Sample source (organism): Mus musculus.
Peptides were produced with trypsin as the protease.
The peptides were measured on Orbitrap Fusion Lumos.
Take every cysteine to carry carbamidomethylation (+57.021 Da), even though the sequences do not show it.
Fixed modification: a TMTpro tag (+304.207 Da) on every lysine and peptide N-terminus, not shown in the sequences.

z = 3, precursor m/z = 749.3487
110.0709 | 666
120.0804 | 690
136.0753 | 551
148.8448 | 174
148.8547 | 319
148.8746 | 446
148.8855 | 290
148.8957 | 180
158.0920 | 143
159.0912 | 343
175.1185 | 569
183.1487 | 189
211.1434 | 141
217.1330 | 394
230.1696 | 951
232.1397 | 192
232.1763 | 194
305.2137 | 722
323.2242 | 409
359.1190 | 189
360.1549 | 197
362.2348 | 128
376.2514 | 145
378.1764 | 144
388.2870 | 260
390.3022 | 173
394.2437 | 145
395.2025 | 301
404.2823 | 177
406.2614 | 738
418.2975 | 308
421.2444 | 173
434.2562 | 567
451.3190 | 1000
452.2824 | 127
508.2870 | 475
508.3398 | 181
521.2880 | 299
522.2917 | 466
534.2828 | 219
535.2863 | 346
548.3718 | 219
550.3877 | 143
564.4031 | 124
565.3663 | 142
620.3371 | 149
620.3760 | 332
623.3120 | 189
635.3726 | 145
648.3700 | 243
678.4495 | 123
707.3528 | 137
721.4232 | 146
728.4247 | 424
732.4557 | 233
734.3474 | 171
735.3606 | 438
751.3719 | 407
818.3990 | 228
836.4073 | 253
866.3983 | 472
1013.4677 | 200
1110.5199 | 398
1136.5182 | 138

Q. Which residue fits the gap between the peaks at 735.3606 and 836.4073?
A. Spacing 101.0467 -> threonine (T), residue mass 101.0477.

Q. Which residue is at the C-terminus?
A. It is arginine (R).

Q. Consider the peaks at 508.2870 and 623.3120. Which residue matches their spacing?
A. The difference is 115.0250, which corresponds to aspartate (D), residue mass 115.0269.

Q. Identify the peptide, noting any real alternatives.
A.
1. EWDTEGNPFDQDIYGR | confident

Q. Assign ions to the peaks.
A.
immonium F 120.08
immonium Y 136.08
y1-NH3 158.09
immonium W 159.09
y1 175.12
y2 232.14
whole tag 305.21
int DQD 359.12
int PFD 360.15
y3-NH3 378.18
y3 395.20
a1 406.26
b1 434.26
y4 508.29
b2 620.34
y5 623.31
y6-NH3 734.35
b3 735.36
y6 751.37
b4-H2O 818.40
b4 836.41
y7 866.40
y8 1013.47
y9 1110.52
b7 1136.52

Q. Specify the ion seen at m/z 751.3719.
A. The peak at m/z 751.3719 is y6: the last 6 residues (QDIYGR), charge 1+.